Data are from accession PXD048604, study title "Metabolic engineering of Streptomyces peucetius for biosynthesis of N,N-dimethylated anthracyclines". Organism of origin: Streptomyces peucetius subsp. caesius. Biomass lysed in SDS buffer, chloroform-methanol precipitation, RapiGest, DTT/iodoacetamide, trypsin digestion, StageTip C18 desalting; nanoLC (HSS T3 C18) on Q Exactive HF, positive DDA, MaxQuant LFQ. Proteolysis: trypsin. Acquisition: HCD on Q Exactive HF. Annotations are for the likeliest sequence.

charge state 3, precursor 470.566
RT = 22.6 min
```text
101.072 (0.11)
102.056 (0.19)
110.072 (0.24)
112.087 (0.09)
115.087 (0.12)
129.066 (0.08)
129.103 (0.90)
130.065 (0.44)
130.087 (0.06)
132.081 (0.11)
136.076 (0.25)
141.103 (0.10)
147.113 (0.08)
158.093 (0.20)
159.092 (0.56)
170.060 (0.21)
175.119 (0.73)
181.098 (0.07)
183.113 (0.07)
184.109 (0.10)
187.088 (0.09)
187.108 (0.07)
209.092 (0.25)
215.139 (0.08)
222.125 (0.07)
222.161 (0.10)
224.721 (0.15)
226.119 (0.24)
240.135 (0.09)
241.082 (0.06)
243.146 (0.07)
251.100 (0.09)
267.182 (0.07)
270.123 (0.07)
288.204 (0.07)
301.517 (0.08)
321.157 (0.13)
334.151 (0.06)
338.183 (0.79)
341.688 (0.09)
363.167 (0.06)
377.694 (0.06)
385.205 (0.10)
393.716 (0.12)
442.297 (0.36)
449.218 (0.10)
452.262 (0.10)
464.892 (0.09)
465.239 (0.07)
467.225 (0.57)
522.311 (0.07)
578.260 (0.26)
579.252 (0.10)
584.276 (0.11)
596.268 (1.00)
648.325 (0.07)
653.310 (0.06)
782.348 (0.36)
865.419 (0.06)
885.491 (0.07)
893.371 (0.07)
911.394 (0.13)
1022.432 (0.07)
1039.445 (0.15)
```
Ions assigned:
175.119 y1 +R
338.183 y2 +Y
467.225 y3 +E
596.268 y4 +E
782.348 y5 +W
911.394 y6 +E
1039.445 y7 +Q
584.276 y8 2+ +K
648.325 y9 2+ +K
243.146 b2 +NK
158.093 y1-NH3
321.157 y2-NH3
449.218 y3-H2O
578.260 y4-H2O
1022.432 y7-NH3
226.119 b2-NH3
464.892 precursor-NH3 3+
101.072 imm Q
102.056 imm E
112.087 imm R-NH3
136.076 imm Y
159.092 imm W
Candidates, best first: {"NKKQEWEEYR": "very high"}
Modifications: none | Chemical formula: C62H92N18O20 | Monoisotopic mass: 1408.6735 Da | Backbone bonds with an ion: 9 of 9 | Protein match: Glutamine synthetase family protein (OGH68_09860, A0ABY6I7N5) | Protein positions: 429-438 | Residues the ladder does not order: none